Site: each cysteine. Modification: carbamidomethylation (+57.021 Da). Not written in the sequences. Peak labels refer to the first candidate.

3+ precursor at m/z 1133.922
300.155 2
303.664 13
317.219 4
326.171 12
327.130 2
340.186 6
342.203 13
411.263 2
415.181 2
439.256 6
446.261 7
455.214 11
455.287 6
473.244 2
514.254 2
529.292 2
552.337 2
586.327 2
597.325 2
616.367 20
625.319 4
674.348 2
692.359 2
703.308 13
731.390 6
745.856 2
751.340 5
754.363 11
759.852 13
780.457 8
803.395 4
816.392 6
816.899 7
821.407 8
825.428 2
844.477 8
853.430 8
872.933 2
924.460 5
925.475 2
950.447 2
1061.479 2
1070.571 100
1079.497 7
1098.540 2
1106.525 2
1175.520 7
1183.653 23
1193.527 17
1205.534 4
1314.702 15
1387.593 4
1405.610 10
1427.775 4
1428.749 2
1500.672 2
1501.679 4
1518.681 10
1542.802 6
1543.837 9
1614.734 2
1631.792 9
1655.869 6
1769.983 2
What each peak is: 300.155 (int(GLE)); 317.219 (y3); 326.171 (int(PDL)); 327.130 (int(NPD)); 340.186 (int(LPE)); 342.203 (int(DLI)); 415.181 (int(ELDG)); 439.256 (int(PDLI)); 446.261 (y4); 455.214 (int(PELD)); 455.287 (int(DLII)); 473.244 (int(LDLM)); 529.292 (b5); 552.337 (int(PDLII)); 616.367 (y6); 625.319 (int(PELDGL)); 674.348 (b6-H2O); 692.359 (b6); 703.308 (b12^2); 731.390 (y7); 751.340 (b13-NH3^2); 759.852 (b13^2); 803.395 (b7-H2O); 816.392 (b14^2); 816.899 (b14^2 M+1); 821.407 (b7); 844.477 (y8); 872.933 (b15^2); 950.447 (b8); 1061.479 (b9-H2O); 1070.571 (y10); 1079.497 (b9); 1175.520 (b10-H2O); 1183.653 (y11); 1193.527 (b10); 1314.702 (y12); 1387.593 (b12-H2O); 1405.610 (b12); 1427.775 (y13); 1500.672 (b13-H2O); 1501.679 (b13-NH3); 1518.681 (b13); 1542.802 (y14); 1614.734 (b14-NH3); 1631.792 (b14); 1655.869 (y15)
Proposed peptides:
#1 EALSKYEEENPDLIILDLMLPELDGLEVAK - confident
PTMs: none; Elemental formula: C152H247N33O52S; Calculated monoisotopic mass: 3398.7419 Da; Explained intensity: 84%; Cleavages seen: 20 of 29; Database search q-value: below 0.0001; Organism: Streptococcus mutans

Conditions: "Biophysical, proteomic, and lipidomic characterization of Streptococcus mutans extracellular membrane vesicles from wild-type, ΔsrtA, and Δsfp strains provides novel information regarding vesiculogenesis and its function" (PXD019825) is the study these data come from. The sample derives from Streptococcus mutans serotype C. Conditions of this sample: material: cytoplasmic membrane; medium: Terleckyj defined medium; genotype: wild type. Digest: trypsin. MS/MS acquired on Q Exactive HF.